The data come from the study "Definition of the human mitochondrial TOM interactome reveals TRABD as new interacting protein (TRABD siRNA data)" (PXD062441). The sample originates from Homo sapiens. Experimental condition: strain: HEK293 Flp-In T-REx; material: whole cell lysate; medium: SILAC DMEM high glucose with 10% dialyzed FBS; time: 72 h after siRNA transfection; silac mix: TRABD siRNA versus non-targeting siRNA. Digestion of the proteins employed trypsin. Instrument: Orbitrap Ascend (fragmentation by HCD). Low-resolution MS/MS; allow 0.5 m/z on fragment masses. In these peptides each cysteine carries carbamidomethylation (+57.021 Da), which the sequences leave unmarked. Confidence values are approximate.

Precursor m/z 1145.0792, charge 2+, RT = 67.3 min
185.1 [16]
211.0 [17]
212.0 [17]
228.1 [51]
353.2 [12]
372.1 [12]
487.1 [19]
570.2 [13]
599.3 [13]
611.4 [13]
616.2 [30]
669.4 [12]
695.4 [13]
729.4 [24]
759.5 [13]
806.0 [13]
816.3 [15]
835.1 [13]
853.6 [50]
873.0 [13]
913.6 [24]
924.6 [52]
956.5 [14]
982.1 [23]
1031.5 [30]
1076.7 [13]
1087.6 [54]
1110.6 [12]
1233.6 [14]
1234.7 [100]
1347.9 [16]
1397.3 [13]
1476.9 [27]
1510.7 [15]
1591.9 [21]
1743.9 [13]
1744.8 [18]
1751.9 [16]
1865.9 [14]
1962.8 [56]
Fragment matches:
- y1, 185.1
- b2-NH3, 211.0
- b2, 228.1
- y6, 695.4
- y8, 853.6
- y9, 924.6
- y17++, 982.1
- y18++, 1031.5
- y10, 1087.6
- y11, 1234.7
- y12, 1347.9
- y13, 1476.9
- y14, 1591.9
- y15, 1751.9
- y16, 1865.9
- y17, 1962.8
Match: VQVPNCDEIFYAGTGNLLLR[+10.0083]
Est. probability: 99%
Mods: a heavy SILAC label on R20
Calculated mass: 2288.1499 Da
Matched intensity: 60%
Organism: Homo sapiens
Observed mass: 2288.144 Da
Order taken from the database: V1-Q2, G13-T14, G15-L19